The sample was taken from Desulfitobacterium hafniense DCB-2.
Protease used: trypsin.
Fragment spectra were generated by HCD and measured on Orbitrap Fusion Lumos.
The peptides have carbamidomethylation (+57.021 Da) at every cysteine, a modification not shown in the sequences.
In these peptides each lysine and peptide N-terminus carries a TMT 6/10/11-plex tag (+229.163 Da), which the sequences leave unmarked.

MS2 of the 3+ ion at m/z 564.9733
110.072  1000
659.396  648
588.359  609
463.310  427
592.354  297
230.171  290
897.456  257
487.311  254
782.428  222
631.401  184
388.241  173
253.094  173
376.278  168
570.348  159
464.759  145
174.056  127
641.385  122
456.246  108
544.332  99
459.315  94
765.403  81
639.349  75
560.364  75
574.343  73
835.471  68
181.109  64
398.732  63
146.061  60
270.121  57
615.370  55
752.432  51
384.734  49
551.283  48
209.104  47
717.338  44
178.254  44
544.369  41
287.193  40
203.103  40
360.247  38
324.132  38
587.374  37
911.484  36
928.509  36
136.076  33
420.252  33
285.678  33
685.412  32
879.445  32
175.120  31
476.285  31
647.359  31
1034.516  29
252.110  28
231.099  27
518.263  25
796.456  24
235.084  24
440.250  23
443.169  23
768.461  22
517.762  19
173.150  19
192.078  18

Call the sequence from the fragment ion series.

The neutral mass calculated from the precursor m/z 564.9733 and charge 3+ is 1691.898 Da.

y series from the C-terminal end, starting value H2O + H+ (19.018):
y1 376.278: +357.260 = K(+229.16)
y2 463.310: +87.032 = S
y3 592.354: +129.044 = E
y4 782.428: +190.074 = W(+3.99)
y5 897.456: +115.028 = D
y6 1034.516: +137.060 = H
Spacing between the final y ion and MH+: 658.39 = a stretch that the mass alone does not identify

b ions in order from the N-terminus, measured from a proton (1.007):
b1 287.193: +286.186 = G with the terminal +229.16
b2 388.241: +101.048 = T
b3 487.311: +99.070 = V
b4 588.359: +101.048 = T
b5 659.396: +71.037 = A
b6 796.456: +137.060 = H
b7 911.484: +115.028 = D

The peptide assignment is GTVTAHDW[Trp->Kynurenin]ESK, for which the calculated mass is 1691.888 Da.

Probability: 0.90
Assigned peaks: 110.072 -> Imm-H; 659.396 -> b5; 588.359 -> b4; 463.310 -> y2; 592.354 -> y3; 230.171 -> whole tag; 897.456 -> y5; 487.311 -> b3; 782.428 -> y4; 631.401 -> a5; 388.241 -> b2; 253.094 -> int. HD; 376.278 -> y1; 570.348 -> b4-H2O; 641.385 -> b5-H2O; 456.246 -> b7(2+); 459.315 -> a3; 765.403 -> y4-NH3; 560.364 -> a4; 574.343 -> y3-H2O; 181.109 -> int. AH-CO; 398.732 -> b6(2+); 551.283 -> b8(2+); 209.104 -> int. AH; 287.193 -> b1; 360.247 -> a2; 324.132 -> int. AHD; 911.484 -> b7; 879.445 -> y5-H2O; 1034.516 -> y6; 518.263 -> y6(2+)+i; 796.456 -> b6; 443.169 -> int. HDW[Trp->Kynurenin]; 768.461 -> a6; 517.762 -> y6(2+)